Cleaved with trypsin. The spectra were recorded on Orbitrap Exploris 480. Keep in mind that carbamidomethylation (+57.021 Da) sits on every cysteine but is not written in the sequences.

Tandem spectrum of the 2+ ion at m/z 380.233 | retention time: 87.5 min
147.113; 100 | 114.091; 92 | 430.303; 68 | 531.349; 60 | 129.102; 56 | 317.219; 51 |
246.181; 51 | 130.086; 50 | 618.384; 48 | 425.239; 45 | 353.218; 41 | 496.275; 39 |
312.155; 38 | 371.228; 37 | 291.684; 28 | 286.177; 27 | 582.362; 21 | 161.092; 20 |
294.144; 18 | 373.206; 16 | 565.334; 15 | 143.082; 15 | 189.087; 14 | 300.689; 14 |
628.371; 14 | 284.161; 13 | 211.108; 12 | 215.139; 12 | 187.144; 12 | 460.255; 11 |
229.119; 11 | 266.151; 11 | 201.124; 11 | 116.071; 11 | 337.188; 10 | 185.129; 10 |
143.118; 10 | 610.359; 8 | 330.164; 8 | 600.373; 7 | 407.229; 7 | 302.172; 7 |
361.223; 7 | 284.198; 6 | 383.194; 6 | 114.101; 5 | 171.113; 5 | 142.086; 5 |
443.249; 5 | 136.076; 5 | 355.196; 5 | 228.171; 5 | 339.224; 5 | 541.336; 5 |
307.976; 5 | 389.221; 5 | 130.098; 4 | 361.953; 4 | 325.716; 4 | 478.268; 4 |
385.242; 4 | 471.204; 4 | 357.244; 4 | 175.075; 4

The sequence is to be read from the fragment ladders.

Since the precursor at m/z 380.233 has charge 2+, its neutral mass is 758.451 Da.

y series | from C-terminus | start H2O + H+ (19.018):
y1 147.113: +128.095 = K
y2 246.181: +99.068 = V
y3 317.219: +71.038 = A
y4 430.303: +113.084 = L/I
y5 531.349: +101.046 = T
y6 618.384: +87.035 = S
The whole peptide (MH+) lies 141.07 above the last y ion, matching L/I with the terminal +27.99

The b ions, taken from the N-terminus, build up from a proton (1.007):
b1 142.086: +141.079 = L/I with the terminal +27.99
b2 229.119: +87.033 = S
b3 330.164: +101.045 = T
b4 443.249: +113.085 = L/I
Remainder from the last b ion to MH+ minus water: 298.20 = residues not identified by this step

Match = (+27.99)-ISTLAVK, mass (calc.) = 758.454 Da. The mass differences alone cannot distinguish L from I.

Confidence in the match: 90%
Identified fragments: y1 147.113, a1 114.091, y4 430.303, y5 531.349, y1-18 129.102, y3 317.219, y2 246.181, y1-17 130.086, y6 618.384, b4-18 425.239, b5-18 496.275, b3-18 312.155, prec-18^2 371.228, int. TLA 286.177, int. ST-28 161.092, int. STLA 373.206, int. ST 189.087, y6-18^2 300.689, b2-18 211.108, int. TL 215.139, int. TL-28 187.144, b2 229.119, a2 201.124, int. LA 185.129, int. AV-28 143.118, b3 330.164, y6-18 600.373, a3 302.172, int. LAV 284.198, int. AV 171.113, b1 142.086, b4 443.249, y2-18 228.171, int. TLAV 385.242